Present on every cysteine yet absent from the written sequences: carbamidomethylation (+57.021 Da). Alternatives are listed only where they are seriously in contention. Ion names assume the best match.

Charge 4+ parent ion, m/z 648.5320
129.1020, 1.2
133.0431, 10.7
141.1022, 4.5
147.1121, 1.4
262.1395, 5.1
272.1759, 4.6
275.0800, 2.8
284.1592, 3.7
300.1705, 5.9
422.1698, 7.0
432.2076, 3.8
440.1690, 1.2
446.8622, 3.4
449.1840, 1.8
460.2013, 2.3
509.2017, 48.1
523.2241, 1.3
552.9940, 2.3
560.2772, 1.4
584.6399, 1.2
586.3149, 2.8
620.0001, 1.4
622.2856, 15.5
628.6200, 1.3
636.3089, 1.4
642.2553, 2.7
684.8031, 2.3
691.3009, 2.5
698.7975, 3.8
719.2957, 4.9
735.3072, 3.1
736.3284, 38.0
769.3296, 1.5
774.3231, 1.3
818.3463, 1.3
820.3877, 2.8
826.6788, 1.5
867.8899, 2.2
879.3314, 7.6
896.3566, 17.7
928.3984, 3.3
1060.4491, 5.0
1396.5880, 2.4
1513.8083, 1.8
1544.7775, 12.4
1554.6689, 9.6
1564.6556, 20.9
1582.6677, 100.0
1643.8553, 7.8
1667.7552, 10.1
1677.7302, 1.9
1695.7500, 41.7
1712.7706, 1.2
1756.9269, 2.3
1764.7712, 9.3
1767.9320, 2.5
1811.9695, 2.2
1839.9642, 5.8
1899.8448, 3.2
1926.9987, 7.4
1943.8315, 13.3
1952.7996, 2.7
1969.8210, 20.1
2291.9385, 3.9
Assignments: y1 = 147.1121 | y2 = 262.1395 | y3 = 422.1698 | y4 = 509.2017 | y5 = 622.2856 | y6 = 736.3284 | y7 = 896.3566 | y19 = 2291.9385 | y20+++ = 826.6788 | b2 = 300.1705 | b3 = 460.2013 | b6 = 818.3463 | b8 = 1060.4491 | b11++ = 691.3009 | b13 = 1582.6677 | b14 = 1695.7500 | b15++ = 928.3984 | b16 = 1969.8210 | y1-H2O = 129.1020 | y6-NH3 = 719.2957 | y7-NH3 = 879.3314 | y7-NH3++ = 440.1690 | b13-H2O = 1564.6556 | b14-H2O = 1677.7302 | b16-NH3 = 1952.7996 | a2 = 272.1759 | a3 = 432.2076 | a13 = 1554.6689 | a14 = 1667.7552 | int. CN = 275.0800 | int. PHSSN = 523.2241 | int. PHSSNI = 636.3089 | C(cam) immonium = 133.0431
First choice: IWCKDDQNPHSSNICNISCDK
Confidence: 99%
Other candidates: none in contention
Modified residues: only the fixed ones
Calculated monoisotopic mass: 2590.0999 Da
Mass error: -0.4 ppm
Protein match: Alpha-lactalbumin (LALBA, P00711)
Precursor neutral mass: 2590.099 Da

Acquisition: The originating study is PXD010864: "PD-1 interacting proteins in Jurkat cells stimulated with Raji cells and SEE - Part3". Organism: Homo sapiens. Conditions of this sample: strain: Jurkat T cells with Raji B cells; material: cell lysate; extract: Strep-Tactin affinity purification of PD-1 complexes. Digestion was done with trypsin. The data come from Orbitrap Fusion Lumos. Peaks come from MaxQuant's processed lists, in which most multiply charged fragments are given as 1+.